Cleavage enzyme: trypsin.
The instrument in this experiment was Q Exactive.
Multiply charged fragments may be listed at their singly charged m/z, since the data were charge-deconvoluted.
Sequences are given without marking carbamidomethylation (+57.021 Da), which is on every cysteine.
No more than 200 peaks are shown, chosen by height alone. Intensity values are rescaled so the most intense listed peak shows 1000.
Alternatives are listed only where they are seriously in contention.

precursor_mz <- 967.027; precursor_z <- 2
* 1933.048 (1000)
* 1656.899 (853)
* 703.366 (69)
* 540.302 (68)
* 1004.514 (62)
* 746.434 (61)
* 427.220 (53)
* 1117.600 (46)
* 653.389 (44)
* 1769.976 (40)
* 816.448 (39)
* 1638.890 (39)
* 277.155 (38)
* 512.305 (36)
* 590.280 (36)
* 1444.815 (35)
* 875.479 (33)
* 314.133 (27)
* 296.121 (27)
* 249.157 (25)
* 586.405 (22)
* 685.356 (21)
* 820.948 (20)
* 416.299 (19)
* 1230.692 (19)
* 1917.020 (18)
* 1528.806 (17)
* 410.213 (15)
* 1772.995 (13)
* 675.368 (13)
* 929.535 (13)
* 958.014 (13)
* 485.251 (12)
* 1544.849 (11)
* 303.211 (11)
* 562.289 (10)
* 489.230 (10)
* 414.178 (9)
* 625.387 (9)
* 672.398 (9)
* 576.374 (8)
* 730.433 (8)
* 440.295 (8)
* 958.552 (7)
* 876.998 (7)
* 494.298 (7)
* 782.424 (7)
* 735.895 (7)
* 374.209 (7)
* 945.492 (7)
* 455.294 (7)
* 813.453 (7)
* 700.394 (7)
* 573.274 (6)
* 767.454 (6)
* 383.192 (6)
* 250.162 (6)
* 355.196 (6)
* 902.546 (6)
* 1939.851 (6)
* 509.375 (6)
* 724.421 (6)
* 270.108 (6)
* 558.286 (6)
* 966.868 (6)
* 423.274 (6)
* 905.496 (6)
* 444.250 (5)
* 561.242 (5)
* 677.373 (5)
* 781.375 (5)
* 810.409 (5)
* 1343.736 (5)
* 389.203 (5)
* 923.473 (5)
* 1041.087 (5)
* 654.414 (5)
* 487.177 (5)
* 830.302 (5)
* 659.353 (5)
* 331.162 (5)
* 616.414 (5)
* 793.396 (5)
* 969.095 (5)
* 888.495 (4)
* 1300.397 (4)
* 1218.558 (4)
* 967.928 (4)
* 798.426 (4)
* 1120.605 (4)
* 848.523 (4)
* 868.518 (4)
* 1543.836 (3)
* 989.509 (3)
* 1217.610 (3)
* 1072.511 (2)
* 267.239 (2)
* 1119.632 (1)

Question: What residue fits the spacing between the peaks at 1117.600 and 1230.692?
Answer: That is a gap of 113.092, so it matches leucine or isoleucine (L/I) (residue mass 113.084).

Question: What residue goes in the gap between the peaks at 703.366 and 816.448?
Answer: The gap equals 113.082 and corresponds to leucine or isoleucine (L/I), which has a residue mass of 113.084.

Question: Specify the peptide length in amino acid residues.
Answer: Peptide length = 16 residues.

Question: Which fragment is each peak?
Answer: 303.211 (y2+ +RK); 416.299 (y3+ +L); 586.405 (y5+ +GL); 746.434 (y6+ +C); 875.479 (y7+ +E); 1004.514 (y8+ +E); 1117.600 (y9+ +L); 1230.692 (y10+ +L); 672.398 (y11++ +L); 1444.815 (y12+ +T); 1656.899 (y14+ +PD); 1769.976 (y15+ +L); 277.155 (b2+ +YL); 374.209 (b3+ +P); 489.230 (b4+ +D); 590.280 (b5+ +T); 703.366 (b6+ +L); 816.448 (b7+ +L); 929.535 (b8+ +L); 1638.890 (y14-H2O+); 685.356 (b6-H2O+); 798.426 (b7-H2O+); 249.157 (a2+); 562.289 (a5+); 675.368 (a6+); 958.014 (p-H2O++); 1933.048 (p+); 296.121 (PDT-H2O internal); 314.133 (PDT internal); 427.220 (LPDT internal); 440.295 (GLLR internal); 540.302 (PDTLL internal); 653.389 (PDTLLL internal); 250.162 (a2+ iso1)

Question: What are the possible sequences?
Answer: YLPDTLLLEECGLLRK
How sure: 99%

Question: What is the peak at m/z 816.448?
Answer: Identity of m/z 816.448: b7+ - the first 7 residues (YLPDTLL), charge 1+.

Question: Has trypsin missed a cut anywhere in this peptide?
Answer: Cleavage was missed after R15, for a total of 1.

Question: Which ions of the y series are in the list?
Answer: y2, y3, y5, y6, y7, y8, y9, y10, y11, y12, y14 and y15.